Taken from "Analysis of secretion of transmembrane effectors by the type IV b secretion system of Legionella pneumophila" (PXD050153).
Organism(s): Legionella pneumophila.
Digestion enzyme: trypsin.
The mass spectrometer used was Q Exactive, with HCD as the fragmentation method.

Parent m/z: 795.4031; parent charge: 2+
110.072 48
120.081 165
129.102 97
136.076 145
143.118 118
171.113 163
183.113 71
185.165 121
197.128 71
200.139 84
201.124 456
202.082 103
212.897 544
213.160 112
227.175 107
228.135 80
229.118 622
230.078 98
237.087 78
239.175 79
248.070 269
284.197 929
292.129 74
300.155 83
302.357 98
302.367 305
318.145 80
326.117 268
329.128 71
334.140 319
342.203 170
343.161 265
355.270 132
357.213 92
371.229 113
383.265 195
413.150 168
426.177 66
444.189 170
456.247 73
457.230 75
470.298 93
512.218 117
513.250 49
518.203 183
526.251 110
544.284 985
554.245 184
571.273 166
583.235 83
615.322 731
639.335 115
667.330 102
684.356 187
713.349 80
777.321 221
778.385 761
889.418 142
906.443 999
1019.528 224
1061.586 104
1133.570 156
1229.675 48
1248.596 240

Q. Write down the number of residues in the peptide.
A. 14 amino acid residues.

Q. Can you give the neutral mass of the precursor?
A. Computed: 1588.792 Da. Method: (m/z − 1.00728) × 2.

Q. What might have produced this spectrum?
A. DLLDNIQYAPTNGR
Chance of being right: 99%
Other candidates: n/a

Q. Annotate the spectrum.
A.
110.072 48 ?
120.081 165 ?
129.102 97 ?
136.076 145 immonium Y
143.118 118 ?
171.113 163 ?
183.113 71 ?
185.165 121 ?
197.128 71 ?
200.139 84 int NI-CO
201.124 456 a2
202.082 103 int DN-CO
212.897 544 ?
213.160 112 ?
227.175 107 int LL
228.135 80 int NI
229.118 622 b2
230.078 98 int DN
237.087 78 ?
239.175 79 ?
248.070 269 ?
284.197 929 ?
292.129 74 int QY
300.155 83 ?
302.357 98 ?
302.367 305 ?
318.145 80 ?
326.117 268 ?
329.128 71 ?
334.140 319 ?
342.203 170 b3
343.161 265 int LDN
355.270 132 ?
357.213 92 ?
371.229 113 ?
383.265 195 ?
413.150 168 ?
426.177 66 ?
444.189 170 ?
456.247 73 int LLDN
457.230 75 b4
470.298 93 ?
512.218 117 ?
513.250 49 ?
518.203 183 ?
526.251 110 ?
544.284 985 y5
554.245 184 b5-NH3
571.273 166 b5
583.235 83 ?
615.322 731 y6
639.335 115 ?
667.330 102 b6-NH3
684.356 187 b6
713.349 80 ?
777.321 221 ?
778.385 761 y7
889.418 142 y8-NH3
906.443 999 y8
1019.528 224 y9
1061.586 104 ?
1133.570 156 y10
1229.675 48 ?
1248.596 240 y11

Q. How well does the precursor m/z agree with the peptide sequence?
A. Calculated m/z: 795.3995; error: +4.5 ppm.